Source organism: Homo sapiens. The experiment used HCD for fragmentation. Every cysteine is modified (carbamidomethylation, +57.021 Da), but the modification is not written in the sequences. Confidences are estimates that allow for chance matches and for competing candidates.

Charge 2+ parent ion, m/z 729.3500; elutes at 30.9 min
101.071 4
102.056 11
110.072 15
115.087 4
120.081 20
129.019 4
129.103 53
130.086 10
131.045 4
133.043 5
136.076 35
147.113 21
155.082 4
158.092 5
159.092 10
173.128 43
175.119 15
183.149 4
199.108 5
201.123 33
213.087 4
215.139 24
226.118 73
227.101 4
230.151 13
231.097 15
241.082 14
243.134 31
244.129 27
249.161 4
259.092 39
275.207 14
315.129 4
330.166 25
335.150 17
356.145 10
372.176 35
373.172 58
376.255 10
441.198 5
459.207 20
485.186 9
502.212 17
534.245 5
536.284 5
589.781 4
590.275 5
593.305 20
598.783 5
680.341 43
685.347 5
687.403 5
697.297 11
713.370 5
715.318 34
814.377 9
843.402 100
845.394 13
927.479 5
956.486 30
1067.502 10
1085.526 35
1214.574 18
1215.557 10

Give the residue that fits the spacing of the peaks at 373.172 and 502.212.
With a residue mass of 129.043, glutamate (E) matches the gap of 129.040.

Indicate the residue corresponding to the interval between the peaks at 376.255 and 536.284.
Gap: 160.029 | Match: cysteine (C) with carbamidomethylation | Residue mass: 160.031

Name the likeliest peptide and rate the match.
{"(carb)-SLEEIYSGCTKK": "99%"}

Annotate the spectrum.
102.056: imm(E), 129.103: y1-H2O, 130.086: y1-NH3, 131.045: b1, 133.043: imm(C(cam)), 136.076: imm(Y), 147.113: y1, 215.139: internal-LE-CO, 226.118: b2-H2O, 230.151: internal-TK, 231.097: internal-EE-CO, 241.082: internal-EE-H2O, 243.134: internal-LE, 244.129: b2, 259.092: internal-EE, 275.207: y2, 372.176: internal-LEE, 373.172: b3, 376.255: y3, 502.212: b4, 536.284: y4, 593.305: y5, 598.783: y10-H2O(2+), 680.341: y6, 843.402: y7, 956.486: y8, 1085.526: y9, 1214.574: y10

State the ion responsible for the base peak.
The signal at m/z 843.402 is annotated y7: the last 7 residues (YSGCTKK), charge 1+.

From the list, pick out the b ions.
b1, b2, b3 and b4.